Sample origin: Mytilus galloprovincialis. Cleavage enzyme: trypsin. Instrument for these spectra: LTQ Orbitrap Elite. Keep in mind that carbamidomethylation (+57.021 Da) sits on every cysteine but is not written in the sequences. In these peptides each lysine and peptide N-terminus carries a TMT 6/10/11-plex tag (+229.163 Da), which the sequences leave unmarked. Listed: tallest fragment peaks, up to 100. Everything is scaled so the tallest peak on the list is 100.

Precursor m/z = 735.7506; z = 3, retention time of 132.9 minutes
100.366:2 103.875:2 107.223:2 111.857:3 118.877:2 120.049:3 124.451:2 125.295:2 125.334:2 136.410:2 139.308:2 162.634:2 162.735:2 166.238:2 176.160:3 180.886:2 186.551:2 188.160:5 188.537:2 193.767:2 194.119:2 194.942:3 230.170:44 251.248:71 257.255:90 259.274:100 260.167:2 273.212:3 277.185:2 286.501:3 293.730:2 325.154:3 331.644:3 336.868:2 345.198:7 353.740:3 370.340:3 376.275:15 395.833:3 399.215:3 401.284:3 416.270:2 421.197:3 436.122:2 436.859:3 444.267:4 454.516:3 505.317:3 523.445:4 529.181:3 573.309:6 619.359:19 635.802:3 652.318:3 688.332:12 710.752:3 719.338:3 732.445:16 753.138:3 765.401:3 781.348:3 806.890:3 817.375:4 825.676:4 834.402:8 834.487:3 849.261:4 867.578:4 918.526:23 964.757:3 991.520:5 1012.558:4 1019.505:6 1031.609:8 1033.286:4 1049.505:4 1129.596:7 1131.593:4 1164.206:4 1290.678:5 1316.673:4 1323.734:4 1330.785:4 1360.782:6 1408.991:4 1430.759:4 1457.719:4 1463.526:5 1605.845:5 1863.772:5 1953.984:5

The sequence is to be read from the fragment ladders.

A neutral mass of 2204.230 Da follows from the precursor at m/z 735.7506 with charge 3+.

Reading from the C-terminal end, the y series starts at water plus a proton (19.018):
y1 376.275: +357.257 = K(+229.16)
y2 505.317: +129.042 = E
y3 619.359: +114.042 = N
y4 732.445: +113.086 = L/I
y5 918.526: +186.081 = W
y6 1031.609: +113.083 = L/I
What remains between the final y ion and the whole peptide (MH+)? 1173.63 = a gap that this step does not resolve

Stepping through the b ions from the N-terminus, beginning from a proton (1.007):
b1 345.198: +344.191 = D with the terminal +229.16
b2 444.267: +99.069 = V
b3 573.309: +129.042 = E
b4 688.332: +115.023 = D
b5 817.375: +129.043 = E

Across the two ladders, b 817.375 to the complement of y 1031.609: 357.26 = K(+229.16)

Answer: the peptide is DVEDEKLWINEK, with calculated mass 2204.230 Da. Note that the steps do not separate L from I.

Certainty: 0.99
Annotated peaks: 230.17 -> intact tag, 345.20 -> b1, 376.28 -> y1, 416.27 -> a2, 444.27 -> b2, 505.32 -> y2, 573.31 -> b3, 619.36 -> y3, 688.33 -> b4, 732.45 -> y4, 817.38 -> b5, 918.53 -> y5, 1031.61 -> y6